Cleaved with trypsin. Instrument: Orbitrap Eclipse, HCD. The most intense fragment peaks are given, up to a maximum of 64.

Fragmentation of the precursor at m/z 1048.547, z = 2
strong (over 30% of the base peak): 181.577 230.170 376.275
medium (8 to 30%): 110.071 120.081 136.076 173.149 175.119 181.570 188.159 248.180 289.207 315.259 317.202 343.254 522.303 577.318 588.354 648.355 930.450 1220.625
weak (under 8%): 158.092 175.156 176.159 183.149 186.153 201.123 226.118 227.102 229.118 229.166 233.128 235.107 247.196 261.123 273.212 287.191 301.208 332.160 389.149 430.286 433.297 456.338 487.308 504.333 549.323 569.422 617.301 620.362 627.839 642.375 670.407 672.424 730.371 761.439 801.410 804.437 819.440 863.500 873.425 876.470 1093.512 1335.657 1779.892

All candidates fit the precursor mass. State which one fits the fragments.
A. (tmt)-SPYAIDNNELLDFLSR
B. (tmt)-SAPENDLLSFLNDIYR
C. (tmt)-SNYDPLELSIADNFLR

Answer A: (tmt)-SPYAIDNNELLDFLSR.

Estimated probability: 0.99
Fragment assignments:
m/z 230.170: intact tag
m/z 522.303: y4
m/z 317.202: b1
m/z 289.207: a1
m/z 175.119: y1
m/z 1220.625: y10
m/z 136.076: Imm-Y
m/z 120.081: Imm-F
m/z 577.318: b3
m/z 648.355: b4
m/z 332.160: internal PYA
m/z 1779.892: y15
m/z 620.362: a4
m/z 549.323: a3
m/z 158.092: y1-NH3
m/z 1335.657: y11
m/z 876.470: b6
m/z 761.439: b5
m/z 863.500: y7